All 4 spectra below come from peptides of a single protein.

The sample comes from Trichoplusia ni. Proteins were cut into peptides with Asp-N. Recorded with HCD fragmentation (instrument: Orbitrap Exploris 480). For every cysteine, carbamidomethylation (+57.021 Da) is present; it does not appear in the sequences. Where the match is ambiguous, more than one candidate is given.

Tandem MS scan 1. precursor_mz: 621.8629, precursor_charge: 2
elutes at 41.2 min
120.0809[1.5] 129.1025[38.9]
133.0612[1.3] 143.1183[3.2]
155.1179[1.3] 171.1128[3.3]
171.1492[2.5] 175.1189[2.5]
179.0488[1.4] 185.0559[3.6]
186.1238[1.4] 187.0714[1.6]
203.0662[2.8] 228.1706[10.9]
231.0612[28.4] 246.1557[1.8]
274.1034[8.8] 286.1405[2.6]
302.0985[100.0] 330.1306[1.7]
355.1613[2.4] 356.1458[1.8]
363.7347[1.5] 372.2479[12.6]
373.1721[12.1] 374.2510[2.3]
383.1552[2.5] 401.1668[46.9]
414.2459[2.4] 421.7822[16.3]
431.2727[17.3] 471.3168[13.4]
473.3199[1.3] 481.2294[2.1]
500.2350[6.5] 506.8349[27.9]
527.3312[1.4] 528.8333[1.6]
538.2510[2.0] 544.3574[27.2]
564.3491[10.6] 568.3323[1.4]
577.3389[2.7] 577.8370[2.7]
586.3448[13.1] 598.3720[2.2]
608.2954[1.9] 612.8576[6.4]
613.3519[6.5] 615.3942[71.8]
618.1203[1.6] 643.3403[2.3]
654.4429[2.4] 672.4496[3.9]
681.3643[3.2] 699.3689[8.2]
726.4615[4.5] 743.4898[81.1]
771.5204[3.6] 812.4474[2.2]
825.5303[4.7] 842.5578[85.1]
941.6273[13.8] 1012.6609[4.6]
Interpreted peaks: y2 +RA = 246.1557 | y3 +K = 374.2510 | y4 +G = 431.2727 | y5 +I = 544.3574 | y6 +A = 615.3942 | y7 +K = 743.4898 | y7^2 = 372.2479 | y8 +V = 842.5578 | y8^2 = 421.7822 | y9 +V = 941.6273 | y9^2 = 471.3168 | y10 +A = 1012.6609 | y10^2 = 506.8349 | y11^2 +D = 564.3491 | b2 +DD = 231.0612 | b3 +A = 302.0985 | b4 +V = 401.1668 | b5 +V = 500.2350 | b7 +KA = 699.3689 | b8 +I = 812.4474 | b11^2 +GKR = 577.3389 | y4-NH3 = 414.2459 | y5-NH3 = 527.3312 | y6-NH3 = 598.3720 | y7-NH3 = 726.4615 | y7-NH3^2 = 363.7347 | y8-NH3 = 825.5303 | b4-H2O = 383.1552 | b11-H2O^2 = 568.3323 | a2 = 203.0662 | a3 = 274.1034 | a4 = 373.1721 | precursor-H2O^2 = 612.8576 | precursor-NH3^2 = 613.3519 | int(AV-CO) = 143.1183 | int(AV) = 171.1128 | int(GK) = 186.1238 | int(DA) = 187.0714 | int(VK) = 228.1706 | int(DAV) = 286.1405 | b11^2+i = 577.8370
Proposed peptide: DDAVVKAIGKRA
Conf.: confident, 99%

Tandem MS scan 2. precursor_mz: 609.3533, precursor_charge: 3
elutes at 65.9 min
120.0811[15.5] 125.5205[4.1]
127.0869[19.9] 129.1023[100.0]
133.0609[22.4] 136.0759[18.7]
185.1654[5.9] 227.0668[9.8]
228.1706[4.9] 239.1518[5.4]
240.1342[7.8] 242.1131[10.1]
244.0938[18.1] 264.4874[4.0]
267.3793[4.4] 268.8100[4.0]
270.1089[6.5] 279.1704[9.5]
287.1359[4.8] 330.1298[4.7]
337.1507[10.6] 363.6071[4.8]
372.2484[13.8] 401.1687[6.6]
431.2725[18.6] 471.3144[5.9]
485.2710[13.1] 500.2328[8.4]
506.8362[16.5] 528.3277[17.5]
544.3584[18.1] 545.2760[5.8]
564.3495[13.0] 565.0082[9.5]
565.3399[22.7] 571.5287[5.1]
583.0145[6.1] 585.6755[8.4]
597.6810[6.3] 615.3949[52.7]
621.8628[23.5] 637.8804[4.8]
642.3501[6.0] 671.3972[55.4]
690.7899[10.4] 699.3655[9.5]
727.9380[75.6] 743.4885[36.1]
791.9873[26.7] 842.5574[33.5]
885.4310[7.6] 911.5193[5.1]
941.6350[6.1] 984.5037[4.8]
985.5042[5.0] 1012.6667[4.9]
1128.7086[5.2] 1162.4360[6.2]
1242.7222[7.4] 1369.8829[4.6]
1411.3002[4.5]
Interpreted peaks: y4 = 431.2725 | y5 +I = 544.3584 | y6 +A = 615.3949 | y7 +K = 743.4885 | y7^2 = 372.2484 | y8 +V = 842.5574 | y9 +V = 941.6350 | y9^2 = 471.3144 | y10 +A = 1012.6667 | y10^2 = 506.8362 | y11^2 +D = 564.3495 | y12 +D = 1242.7222 | y12^2 = 621.8628 | y13^2 +V = 671.3972 | y14^2 +L = 727.9380 | y15^2 +K = 791.9873 | y15^3 = 528.3277 | b2 +DQ = 244.0938 | b4 +KL = 485.2710 | b6 +VD = 699.3655 | b8 +DA = 885.4310 | b9 +V = 984.5037 | b2-NH3 = 227.0668 | int(VK) = 228.1706 | int(VDD) = 330.1298 | int(VDDA) = 401.1687 | b9+i = 985.5042
Proposed peptide: DQKLVDDAVVKAIGKRA
Conf.: confident, 99%

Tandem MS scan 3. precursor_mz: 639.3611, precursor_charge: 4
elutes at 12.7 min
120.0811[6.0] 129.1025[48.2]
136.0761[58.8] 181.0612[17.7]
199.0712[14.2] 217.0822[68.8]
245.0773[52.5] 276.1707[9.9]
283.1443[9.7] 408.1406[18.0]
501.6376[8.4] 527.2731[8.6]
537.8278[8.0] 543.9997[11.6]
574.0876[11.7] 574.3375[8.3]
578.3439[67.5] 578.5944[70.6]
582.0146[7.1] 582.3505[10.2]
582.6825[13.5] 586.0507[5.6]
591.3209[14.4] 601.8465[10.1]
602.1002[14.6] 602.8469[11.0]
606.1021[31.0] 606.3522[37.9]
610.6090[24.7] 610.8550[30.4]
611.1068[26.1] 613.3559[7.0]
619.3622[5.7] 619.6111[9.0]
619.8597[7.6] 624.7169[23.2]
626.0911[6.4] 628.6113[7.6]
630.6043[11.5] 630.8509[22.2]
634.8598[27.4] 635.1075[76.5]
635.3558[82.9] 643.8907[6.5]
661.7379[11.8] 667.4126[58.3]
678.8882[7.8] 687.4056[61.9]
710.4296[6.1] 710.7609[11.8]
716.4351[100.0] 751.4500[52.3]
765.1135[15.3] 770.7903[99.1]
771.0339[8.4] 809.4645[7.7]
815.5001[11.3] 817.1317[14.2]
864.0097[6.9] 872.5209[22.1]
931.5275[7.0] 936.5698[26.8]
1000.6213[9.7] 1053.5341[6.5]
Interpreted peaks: y8 = 931.5275 | y11^2 +AKR = 643.8907 | y12^2 +S = 687.4056 | y13^2 +K = 751.4500 | y14^2 +K = 815.5001 | y14^3 = 543.9997 | y15^2 +N = 872.5209 | y15^3 = 582.0146 | y16^2 +K = 936.5698 | y16^3 = 624.7169 | y17^2 +K = 1000.6213 | y17^3 = 667.4126 | y18^3 +F = 716.4351 | y19^3 +Y = 770.7903 | y19^4 = 578.3439 | y20^4 +E = 610.6090 | b2 +DE = 245.0773 | b3 +Y = 408.1406 | b8 = 1053.5341 | b8^2 = 527.2731 | b9^2 +K = 591.3209 | y12-NH3^2 = 678.8882 | y15-NH3^2 = 864.0097 | a2 = 217.0822 | precursor-H2O^4 = 634.8598 | precursor-NH3^4 = 635.1075 | int(FK) = 276.1707 | F immonium = 120.0811 | Y immonium = 136.0761 | y19^4+i = 578.5944 | y15^3+i = 582.3505 | y15^3+2i = 582.6825 | y20^4+i = 610.8550 | y20^4+2i = 611.1068 | precursor-NH3^4+i = 635.3558
Proposed peptide: DEYFKKNKKSAKRSVKRKQGE
Conf.: confident, 99%

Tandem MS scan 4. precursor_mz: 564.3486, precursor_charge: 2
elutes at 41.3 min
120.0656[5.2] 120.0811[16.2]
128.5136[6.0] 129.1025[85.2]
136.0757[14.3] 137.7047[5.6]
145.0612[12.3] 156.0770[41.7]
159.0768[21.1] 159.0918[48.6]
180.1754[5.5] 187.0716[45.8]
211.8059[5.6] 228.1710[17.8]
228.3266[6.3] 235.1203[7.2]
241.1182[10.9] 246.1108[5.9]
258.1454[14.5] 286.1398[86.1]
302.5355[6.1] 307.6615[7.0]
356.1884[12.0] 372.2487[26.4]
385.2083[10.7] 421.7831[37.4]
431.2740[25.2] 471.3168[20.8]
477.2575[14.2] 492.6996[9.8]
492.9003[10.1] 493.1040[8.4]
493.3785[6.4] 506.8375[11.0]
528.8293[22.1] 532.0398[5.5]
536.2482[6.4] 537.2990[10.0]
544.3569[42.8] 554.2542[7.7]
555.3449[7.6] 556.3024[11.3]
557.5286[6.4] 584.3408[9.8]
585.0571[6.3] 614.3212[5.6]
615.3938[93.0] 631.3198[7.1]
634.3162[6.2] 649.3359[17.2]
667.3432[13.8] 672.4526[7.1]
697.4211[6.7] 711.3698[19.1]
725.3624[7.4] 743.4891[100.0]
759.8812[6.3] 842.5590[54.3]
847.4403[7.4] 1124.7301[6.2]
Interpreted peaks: y4 = 431.2740 | y5 +I = 544.3569 | y6 +A = 615.3938 | y7 +K = 743.4891 | y7^2 = 372.2487 | y8 +V = 842.5590 | y8^2 = 421.7831 | y9^2 +V = 471.3168 | y10^2 +A = 506.8375 | b2 +DA = 187.0716 | b3 +V = 286.1398 | b4 +V = 385.2083 | b6 +KA = 584.3408 | b7 +I = 697.4211 | a2 = 159.0768 | a3 = 258.1454 | precursor-H2O^2 = 555.3449 | int(VK) = 228.1710
Proposed peptide: DAVVKAIGKRA
Conf.: confident, 99%

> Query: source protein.
Large ribosomal subunit protein eL6 (LOC113503104, A0A7E5WJ27).

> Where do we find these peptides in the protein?
DEYFKKNKKSAKRSVKRKQGE (191-211), DQKLVDDAVVKAIGKRA (230-246), DDAVVKAIGKRA (235-246), DAVVKAIGKRA (236-246).

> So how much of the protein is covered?
A total of 38 of 272 residues (14%).